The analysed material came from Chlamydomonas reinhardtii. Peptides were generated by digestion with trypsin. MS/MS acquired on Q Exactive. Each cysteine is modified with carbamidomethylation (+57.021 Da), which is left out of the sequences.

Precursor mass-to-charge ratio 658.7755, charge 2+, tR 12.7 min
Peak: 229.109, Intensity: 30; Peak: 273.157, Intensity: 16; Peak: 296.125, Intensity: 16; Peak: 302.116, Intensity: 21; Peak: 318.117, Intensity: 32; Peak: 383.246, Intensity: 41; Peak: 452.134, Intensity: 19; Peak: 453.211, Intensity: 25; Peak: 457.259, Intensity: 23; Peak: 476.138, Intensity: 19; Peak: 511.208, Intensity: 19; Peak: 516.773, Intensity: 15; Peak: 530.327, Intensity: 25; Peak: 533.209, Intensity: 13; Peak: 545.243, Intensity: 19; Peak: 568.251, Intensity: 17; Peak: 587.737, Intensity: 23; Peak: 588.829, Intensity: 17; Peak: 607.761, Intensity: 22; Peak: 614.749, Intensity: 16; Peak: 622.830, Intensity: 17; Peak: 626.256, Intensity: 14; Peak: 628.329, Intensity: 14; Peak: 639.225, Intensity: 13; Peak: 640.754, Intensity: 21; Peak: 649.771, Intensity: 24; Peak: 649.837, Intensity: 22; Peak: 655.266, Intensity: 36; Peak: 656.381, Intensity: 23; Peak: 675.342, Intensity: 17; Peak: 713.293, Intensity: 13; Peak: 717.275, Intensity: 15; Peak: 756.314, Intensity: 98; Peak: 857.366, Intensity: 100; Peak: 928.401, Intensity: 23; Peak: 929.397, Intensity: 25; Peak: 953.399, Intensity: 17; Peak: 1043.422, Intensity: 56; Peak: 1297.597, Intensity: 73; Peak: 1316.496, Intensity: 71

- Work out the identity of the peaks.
  453.211 y3 +YDR, 655.266 y5 +SD, 756.314 y6 +T, 857.366 y7 +T, 928.401 y8 +A, 1043.422 y9 +D, 587.737 y10^2 +M, 614.749 y11-NH3^2, 649.771 precursor-H2O^2, 929.397 y8 M+1

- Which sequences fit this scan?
  AAMDATTSDYDR
How sure: 99%

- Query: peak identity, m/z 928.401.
  m/z 928.401 represents y8, namely the last 8 residues (ATTSDYDR), charge 1+.

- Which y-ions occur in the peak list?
  y3, y5, y6, y7, y8, y9 and y10.